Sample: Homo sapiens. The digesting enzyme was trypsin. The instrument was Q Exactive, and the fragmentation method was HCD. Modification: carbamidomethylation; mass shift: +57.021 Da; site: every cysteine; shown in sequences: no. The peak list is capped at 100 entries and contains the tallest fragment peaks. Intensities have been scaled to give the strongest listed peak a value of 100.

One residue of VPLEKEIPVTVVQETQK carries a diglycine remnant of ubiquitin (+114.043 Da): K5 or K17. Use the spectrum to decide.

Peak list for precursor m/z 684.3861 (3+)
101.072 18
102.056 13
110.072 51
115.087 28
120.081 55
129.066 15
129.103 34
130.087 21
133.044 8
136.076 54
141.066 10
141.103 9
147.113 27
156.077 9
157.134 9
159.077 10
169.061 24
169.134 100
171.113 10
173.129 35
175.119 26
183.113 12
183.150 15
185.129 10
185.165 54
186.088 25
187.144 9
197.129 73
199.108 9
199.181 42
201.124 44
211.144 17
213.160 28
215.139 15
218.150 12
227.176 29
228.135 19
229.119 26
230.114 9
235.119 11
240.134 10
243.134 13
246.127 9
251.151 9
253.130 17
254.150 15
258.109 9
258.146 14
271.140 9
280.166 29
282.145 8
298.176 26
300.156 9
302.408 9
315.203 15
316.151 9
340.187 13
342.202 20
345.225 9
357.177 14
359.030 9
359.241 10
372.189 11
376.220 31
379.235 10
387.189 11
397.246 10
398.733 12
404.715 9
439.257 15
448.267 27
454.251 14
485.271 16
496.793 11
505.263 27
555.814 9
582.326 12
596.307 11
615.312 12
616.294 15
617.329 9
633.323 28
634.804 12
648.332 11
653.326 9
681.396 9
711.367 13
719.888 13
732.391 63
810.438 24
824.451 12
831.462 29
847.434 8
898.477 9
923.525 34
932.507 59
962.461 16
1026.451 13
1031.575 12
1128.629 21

On the basis of y_6 at 732.391, b_7 at 923.525 and y_8 at 932.507, the site that fits is K5, not K17. Result: site K5, VPLEK[+114.0429]EIPVTVVQETQK.

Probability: 0.99
Marked peaks: 147.113 (y_1 +K), 376.220 (y_3 +TQ), 505.263 (y_4 +E), 633.323 (y_5 +Q), 732.391 (y_6 +V), 831.462 (y_7 +V), 932.507 (y_8 +T), 1031.575 (y_9 +V), 1128.629 (y_10 +P), 197.129 (b_2 +VP), 439.257 (b_4 +LE), 681.396 (b_5 +K[+114.0429]), 810.438 (b_6 +E), 923.525 (b_7 +I), 129.103 (y_1-H2O), 130.087 (y_1-NH3), 258.146 (y_2-NH3), 615.312 (y_5-H2O), 616.294 (y_5-NH3), 555.814 (y_10-H2O++), 169.134 (a_2), 280.166 (PVT-H2O internal), 298.176 (PVT internal), 340.187 (PLE internal), 357.177 (VQE internal), 397.246 (PVTV internal), 485.271 (LEK[+114.0429] internal), 582.326 (PLEK[+114.0429] internal), 711.367 (PLEK[+114.0429]E internal), 824.451 (PLEK[+114.0429]EI internal), 101.072 (imm Q), 102.056 (imm E)